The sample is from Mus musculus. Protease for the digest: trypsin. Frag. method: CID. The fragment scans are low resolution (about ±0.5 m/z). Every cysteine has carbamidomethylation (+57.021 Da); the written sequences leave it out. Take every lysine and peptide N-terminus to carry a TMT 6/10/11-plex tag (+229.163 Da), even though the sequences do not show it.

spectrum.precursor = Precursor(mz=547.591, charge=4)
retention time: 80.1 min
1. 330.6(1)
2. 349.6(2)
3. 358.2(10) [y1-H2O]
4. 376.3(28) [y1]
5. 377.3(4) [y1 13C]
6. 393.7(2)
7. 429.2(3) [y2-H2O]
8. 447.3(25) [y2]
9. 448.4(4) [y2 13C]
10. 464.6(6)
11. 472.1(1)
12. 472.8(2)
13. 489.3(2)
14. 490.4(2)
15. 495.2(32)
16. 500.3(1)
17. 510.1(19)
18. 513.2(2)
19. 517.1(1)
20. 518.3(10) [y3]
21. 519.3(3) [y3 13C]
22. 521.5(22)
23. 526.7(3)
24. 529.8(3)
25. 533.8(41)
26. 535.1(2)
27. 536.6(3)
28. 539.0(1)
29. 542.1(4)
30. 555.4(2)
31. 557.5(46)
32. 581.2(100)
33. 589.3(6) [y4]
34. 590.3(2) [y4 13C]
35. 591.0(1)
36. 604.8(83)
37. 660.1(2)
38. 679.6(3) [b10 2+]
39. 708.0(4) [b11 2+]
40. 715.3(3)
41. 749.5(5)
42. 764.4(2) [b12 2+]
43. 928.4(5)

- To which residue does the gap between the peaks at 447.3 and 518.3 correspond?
  Observed difference: 71.0. Matching residue: alanine (A). Residue mass: 71.0.

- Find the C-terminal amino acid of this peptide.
  That is lysine (K).

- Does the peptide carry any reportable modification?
  No modifications to list.

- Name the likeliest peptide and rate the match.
  KGTGIAAQTAGIAAAAK
P(correct): 99%

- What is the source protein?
  Small ribosomal subunit protein uS11m (Mrps11, Q9DCA2), residues 119 to 135.

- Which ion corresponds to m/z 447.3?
  Ion: y2. m/z: 447.3. Corresponds to the last 2 residues (AK), charge 1+.

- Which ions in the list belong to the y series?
  y1, y2, y3 and y4.